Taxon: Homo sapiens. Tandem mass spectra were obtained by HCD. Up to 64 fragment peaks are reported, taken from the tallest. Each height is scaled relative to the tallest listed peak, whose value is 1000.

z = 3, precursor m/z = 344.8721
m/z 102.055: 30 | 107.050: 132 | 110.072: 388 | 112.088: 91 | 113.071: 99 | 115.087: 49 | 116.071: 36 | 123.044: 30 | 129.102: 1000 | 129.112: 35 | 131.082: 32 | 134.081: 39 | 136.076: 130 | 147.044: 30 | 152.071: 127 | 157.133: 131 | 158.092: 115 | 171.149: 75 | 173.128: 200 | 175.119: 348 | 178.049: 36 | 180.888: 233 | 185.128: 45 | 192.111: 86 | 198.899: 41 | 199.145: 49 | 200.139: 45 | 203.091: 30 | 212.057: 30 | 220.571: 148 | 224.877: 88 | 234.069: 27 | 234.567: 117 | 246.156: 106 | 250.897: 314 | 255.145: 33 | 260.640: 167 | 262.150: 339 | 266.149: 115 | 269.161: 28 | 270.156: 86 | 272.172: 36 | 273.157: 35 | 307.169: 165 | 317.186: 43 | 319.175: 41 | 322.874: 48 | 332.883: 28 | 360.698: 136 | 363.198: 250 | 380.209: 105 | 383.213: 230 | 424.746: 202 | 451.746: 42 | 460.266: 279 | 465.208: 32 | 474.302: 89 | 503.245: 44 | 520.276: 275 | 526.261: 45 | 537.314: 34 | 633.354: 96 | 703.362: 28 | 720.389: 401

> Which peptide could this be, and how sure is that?
1) LAKSIHHAR (0.99)

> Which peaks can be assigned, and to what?
175.119 [y1 +R], 246.156 [y2 +A], 383.213 [y3 +H], 192.111 [y3²⁺], 520.276 [y4 +H], 260.640 [y4²⁺], 633.354 [y5 +I], 317.186 [y5²⁺], 720.389 [y6 +S], 360.698 [y6²⁺], 424.746 [y7²⁺ +K], 460.266 [y8²⁺ +A], 185.128 [b2 +LA], 158.092 [y1-NH3], 503.245 [y4-NH3], 703.362 [y6-NH3], 451.746 [y8-NH3²⁺], 157.133 [a2], 110.072 [Imm-H], 112.088 [Imm-R-NH3], 129.112 [Imm-R]

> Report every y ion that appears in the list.
y1, y2, y3, y4, y5, y6, y7 and y8.

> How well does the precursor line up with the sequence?
Computed m/z 344.8736, giving -4.2 ppm error.